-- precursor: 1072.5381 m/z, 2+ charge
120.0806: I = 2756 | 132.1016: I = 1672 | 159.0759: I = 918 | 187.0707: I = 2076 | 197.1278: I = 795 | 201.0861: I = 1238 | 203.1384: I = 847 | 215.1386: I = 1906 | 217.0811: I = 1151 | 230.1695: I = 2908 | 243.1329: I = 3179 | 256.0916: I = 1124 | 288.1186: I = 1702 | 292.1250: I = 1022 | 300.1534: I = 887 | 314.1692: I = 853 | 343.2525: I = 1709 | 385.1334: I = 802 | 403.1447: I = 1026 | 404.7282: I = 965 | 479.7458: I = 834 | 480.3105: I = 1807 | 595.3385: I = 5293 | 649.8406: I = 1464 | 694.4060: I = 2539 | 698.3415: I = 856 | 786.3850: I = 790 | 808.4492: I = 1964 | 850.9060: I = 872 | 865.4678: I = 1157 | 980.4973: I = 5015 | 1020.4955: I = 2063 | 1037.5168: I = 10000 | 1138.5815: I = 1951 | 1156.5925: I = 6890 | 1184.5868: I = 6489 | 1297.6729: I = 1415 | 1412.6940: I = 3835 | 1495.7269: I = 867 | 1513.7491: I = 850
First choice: [+229.1629]-LHDVNGDGFLDTGELEAL
Chance of being right: 99%
Other possibilities: none in contention
Chemical formula: C91[13C]4H147N22[15N]O33
Monoisotopic mass: 2143.0636 Da
Matched intensity: 88%
Protein match: EF-hand domain-containing protein (NEMVEDRAFT_v1g98857, A7RZI2)
Precursor neutral mass: 2143.062 Da
Order not shown by the fragments: G13-E16
Identified fragments: {"imm F": 120.0806, "y1": 132.1016, "int(TG)": 159.0759, "int(GE)": 187.0707, "int(EA)": 201.0861, "y2": 203.1384, "int(EL-CO)": 215.1386, "int(DT)": 217.0811, "intact tag": 230.1695, "int(EL)": 243.1329, "int(TGE)": 288.1186, "int(GEL)": 300.1534, "y3-H2O": 314.1692, "b1": 343.2525, "int(DTGE)": 403.1447, "b2": 480.3105, "b3": 595.3385, "b4": 694.4060, "b11-NH3++": 698.3415, "b5": 808.4492, "b6": 865.4678, "b7": 980.4973, "b8-NH3": 1020.4955, "b8": 1037.5168, "a9": 1156.5925, "b9": 1184.5868, "b10": 1297.6729, "b11": 1412.6940, "b12-H2O": 1495.7269, "b12": 1513.7491}

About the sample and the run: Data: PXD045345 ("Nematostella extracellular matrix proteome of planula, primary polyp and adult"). Sampled organism(s): Nematostella vectensis. enzyme=trypsin. The mass spectrometer was Q Exactive.